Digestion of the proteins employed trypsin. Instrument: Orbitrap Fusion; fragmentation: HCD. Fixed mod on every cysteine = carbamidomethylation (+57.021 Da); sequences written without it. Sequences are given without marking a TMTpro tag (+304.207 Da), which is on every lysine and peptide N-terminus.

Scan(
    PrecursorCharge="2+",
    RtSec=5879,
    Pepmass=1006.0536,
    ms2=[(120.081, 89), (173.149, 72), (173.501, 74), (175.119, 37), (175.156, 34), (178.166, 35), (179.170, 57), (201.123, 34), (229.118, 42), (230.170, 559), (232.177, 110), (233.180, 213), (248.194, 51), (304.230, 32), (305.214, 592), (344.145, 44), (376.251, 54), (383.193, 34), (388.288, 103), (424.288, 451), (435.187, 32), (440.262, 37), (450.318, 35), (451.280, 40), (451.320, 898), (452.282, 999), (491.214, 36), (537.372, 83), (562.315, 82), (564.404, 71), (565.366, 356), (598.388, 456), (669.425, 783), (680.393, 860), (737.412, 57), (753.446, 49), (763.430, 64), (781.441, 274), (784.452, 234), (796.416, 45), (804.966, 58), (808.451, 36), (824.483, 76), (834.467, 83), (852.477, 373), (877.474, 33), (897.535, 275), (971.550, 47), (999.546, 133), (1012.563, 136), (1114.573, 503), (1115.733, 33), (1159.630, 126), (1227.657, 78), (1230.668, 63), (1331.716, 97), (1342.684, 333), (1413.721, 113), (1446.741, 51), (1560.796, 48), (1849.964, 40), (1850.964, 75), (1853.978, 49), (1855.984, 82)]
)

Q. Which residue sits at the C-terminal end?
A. It is lysine (K).

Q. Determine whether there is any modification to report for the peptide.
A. Nope.

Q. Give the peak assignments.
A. 451.320 = y1; 598.388 = y2; 669.425 = y3; 784.452 = y4; 897.535 = y5; 1012.563 = y6; 1159.630 = y7; 1230.668 = y8; 1331.716 = y9; 1446.741 = y10; 452.282 = b1; 565.366 = b2; 680.393 = b3; 781.441 = b4; 852.477 = b5; 999.546 = b6; 1114.573 = b7; 1227.657 = b8; 1342.684 = b9; 1413.721 = b10; 1560.796 = b11; 763.430 = b4-H2O; 834.467 = b5-H2O; 424.288 = a1; 537.372 = a2; 753.446 = a4; 824.483 = a5; 971.550 = a6; 201.123 = int(LD-CO); 229.118 = int(LD); 344.145 = int(DLD); 435.187 = int(DTAF); 491.214 = int(FDLD); 120.081 = imm(F); 305.214 = tag ion

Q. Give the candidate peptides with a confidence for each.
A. FLDTAFDLDAFK
Match confidence: 0.99

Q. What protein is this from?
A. 2-oxoglutarate dehydrogenase complex component E1 (Ogdh, Q5XI78), residues 1009 to 1020.

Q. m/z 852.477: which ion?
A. m/z 852.477 corresponds to b5, i.e. the first 5 residues (FLDTA), charge 1+.

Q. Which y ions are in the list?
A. y1, y2, y3, y4, y5, y6, y7, y8, y9 and y10.

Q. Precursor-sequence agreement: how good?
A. The deviation from the calculated m/z of 1006.0552 is -1.6 ppm.